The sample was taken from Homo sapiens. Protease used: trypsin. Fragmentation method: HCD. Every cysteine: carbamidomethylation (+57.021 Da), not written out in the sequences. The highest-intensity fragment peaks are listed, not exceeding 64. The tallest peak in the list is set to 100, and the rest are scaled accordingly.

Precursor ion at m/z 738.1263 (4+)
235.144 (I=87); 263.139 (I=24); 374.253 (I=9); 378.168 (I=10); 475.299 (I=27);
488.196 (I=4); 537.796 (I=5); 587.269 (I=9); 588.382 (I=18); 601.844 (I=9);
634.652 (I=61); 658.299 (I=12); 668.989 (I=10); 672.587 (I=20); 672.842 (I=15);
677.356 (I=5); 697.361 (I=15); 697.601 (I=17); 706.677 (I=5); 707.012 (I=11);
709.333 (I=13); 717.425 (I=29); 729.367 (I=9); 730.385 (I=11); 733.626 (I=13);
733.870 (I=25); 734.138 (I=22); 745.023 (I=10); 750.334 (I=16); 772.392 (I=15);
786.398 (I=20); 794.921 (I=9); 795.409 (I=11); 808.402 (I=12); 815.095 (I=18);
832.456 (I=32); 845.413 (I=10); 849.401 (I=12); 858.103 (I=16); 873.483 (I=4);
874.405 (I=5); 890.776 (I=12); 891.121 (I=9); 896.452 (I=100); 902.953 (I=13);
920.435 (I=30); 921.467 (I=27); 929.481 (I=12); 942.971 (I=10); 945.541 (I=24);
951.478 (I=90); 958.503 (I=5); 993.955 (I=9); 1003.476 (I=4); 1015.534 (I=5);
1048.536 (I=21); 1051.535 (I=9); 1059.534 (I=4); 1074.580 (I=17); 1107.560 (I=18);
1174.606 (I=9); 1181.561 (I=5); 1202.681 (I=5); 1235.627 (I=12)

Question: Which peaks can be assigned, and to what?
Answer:
  374.25 y3 +AKR
  475.30 y4 +T
  588.38 y5 +I
  717.43 y6 +E
  832.46 y7 +D
  945.54 y8 +L
  1074.58 y9 +E
  537.80 y9++
  1202.68 y10 +K
  601.84 y10++
  730.39 y12++ +EQ
  794.92 y13++ +E
  902.95 y15++ +SE
  951.48 y16++ +P
  634.65 y16+++
  1015.53 y17++ +K
  677.36 y17+++
  772.39 y20+++ +DVA
  815.10 y21+++ +K
  858.10 y22+++ +E
  896.45 y23+++ +D
  672.59 y23++++
  929.48 y24+++ +V
  697.36 y24++++
  263.14 b2 +YV
  378.17 b3 +D
  750.33 b6 +EKD
  849.40 b7 +V
  920.44 b8 +A
  1048.54 b9 +K
  874.41 b15++
  668.99 b17+++ +KE
  1059.53 b18++ +L
  706.68 b18+++
  745.02 b19+++ +D
  1181.56 b20++ +E
  786.40 y13-NH3++
  942.97 y16-NH3++
  993.96 b17-H2O++
  235.14 a2
  733.63 prec-H2O++++
  733.87 prec-NH3++++
  488.20 DEKD internal
  672.84 y23++++ 13C
  707.01 b18+++ 13C

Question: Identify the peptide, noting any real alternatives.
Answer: YVDEKDVAKPSEEEQKELDEITAKR
Certainty: confident, 99%